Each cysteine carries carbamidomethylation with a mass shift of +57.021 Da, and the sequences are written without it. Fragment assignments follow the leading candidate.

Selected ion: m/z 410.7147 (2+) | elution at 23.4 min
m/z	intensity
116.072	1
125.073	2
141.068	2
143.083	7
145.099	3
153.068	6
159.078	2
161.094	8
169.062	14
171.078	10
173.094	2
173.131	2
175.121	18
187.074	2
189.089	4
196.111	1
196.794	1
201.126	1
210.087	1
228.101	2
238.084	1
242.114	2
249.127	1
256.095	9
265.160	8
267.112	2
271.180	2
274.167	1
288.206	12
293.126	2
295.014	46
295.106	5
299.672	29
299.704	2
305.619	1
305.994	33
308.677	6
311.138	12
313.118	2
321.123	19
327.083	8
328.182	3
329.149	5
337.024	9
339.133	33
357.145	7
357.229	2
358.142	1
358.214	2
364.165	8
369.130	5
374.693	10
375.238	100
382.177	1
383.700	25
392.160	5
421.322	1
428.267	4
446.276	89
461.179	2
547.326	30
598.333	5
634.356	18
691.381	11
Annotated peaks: 175.121 y1 +R, 288.206 y2 +L, 375.238 y3 +S, 446.276 y4 +A, 547.326 y5 +T, 274.167 y5^2, 634.356 y6 +S, 691.381 y7 +G, 187.074 b2 +EG, 271.180 y2-NH3, 357.229 y3-H2O, 358.214 y3-NH3, 428.267 y4-H2O, 265.160 y5-H2O^2, 308.677 y6-H2O^2, 169.062 b2-H2O, 256.095 b3-H2O, 357.145 b4-H2O, 159.078 a2, 145.099 internal TA-CO, 161.094 internal ST-CO, 171.078 internal ST-H2O, 173.094 internal TA, 173.131 internal SL-CO, 189.089 internal ST, 201.126 internal SL
Peptide: EGSTASLR, probability 0.99
Modified residues: none
Chemical formula: C32H57N11O14
Calculated monoisotopic mass: 819.4086 Da
Mass error: +7.5 ppm
Cleavages seen: 7 of 7
Measured neutral mass: 819.415 Da

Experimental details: This sample is of Homo sapiens origin. Fragmentation mode: HCD.